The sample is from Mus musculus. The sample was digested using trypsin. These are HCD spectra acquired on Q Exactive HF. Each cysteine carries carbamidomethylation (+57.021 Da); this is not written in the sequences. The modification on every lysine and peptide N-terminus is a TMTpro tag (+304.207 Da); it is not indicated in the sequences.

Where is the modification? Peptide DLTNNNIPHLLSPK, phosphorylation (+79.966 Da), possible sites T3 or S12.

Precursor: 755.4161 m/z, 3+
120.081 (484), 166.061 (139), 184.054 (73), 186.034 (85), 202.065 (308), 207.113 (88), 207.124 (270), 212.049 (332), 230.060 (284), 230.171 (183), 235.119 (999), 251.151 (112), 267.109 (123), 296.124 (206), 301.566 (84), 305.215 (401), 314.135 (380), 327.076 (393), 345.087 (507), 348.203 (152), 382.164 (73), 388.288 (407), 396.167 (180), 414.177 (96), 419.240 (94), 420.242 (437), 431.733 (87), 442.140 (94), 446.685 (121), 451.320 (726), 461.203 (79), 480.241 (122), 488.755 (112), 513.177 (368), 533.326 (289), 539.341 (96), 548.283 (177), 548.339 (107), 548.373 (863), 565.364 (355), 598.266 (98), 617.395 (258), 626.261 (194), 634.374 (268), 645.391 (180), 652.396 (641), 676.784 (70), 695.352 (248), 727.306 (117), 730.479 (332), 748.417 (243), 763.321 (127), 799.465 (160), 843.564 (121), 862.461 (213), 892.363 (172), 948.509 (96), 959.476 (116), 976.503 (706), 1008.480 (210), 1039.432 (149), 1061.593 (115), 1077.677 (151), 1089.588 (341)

Result: site S12, DLTNNNIPHLLS[Phospho]PK. Evidence: b3 at 634.374, b6 at 976.503 and b7 at 1089.588. Fits S12. Does not fit T3.

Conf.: confident
Fragment assignments:
305.215 tag ion
348.203 internal IPH
420.242 b1
451.320 y1
533.326 b2
539.341 y7-H3PO4++
548.373 y2
617.395 y3-H3PO4
634.374 b3
730.479 y4-H3PO4
748.417 b4
843.564 y5-H3PO4
862.461 b5
948.509 a6
959.476 b6-NH3
976.503 b6
1061.593 a7
1077.677 y7-H3PO4
1089.588 b7